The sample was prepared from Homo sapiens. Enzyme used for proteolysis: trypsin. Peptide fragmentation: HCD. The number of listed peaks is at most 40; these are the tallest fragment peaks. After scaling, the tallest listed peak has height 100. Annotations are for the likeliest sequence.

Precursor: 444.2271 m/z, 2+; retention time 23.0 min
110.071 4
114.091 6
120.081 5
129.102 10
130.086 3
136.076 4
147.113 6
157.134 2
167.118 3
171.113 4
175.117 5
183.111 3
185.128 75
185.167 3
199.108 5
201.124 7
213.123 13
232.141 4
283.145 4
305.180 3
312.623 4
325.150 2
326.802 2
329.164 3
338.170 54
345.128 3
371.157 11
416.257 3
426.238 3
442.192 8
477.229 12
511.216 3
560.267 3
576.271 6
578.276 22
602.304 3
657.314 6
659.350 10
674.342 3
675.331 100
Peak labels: 147.113: y1, 305.180: y3, 477.229: y5, 578.276: y6, 675.331: y7, 338.170: y7++, 213.123: b2, 129.102: y1-H2O, 130.086: y1-NH3, 560.267: y6-H2O, 657.314: y7-H2O, 329.164: y7-H2O++, 185.128: a2, 171.113: internal PT-CO, 199.108: internal PT, 371.157: internal PTGD, 442.192: internal PTGDA
Interpretation: [Acetyl]-AVPTGDASK, secure
Molecular formula: C37H62N10O15
Calculated mass: 886.4396 Da
Mass error: +0.0 ppm
Matched intensity: 79%
Bonds covered: 5 of 8
Protein's organism: Homo sapiens
Neutral mass: 886.440 Da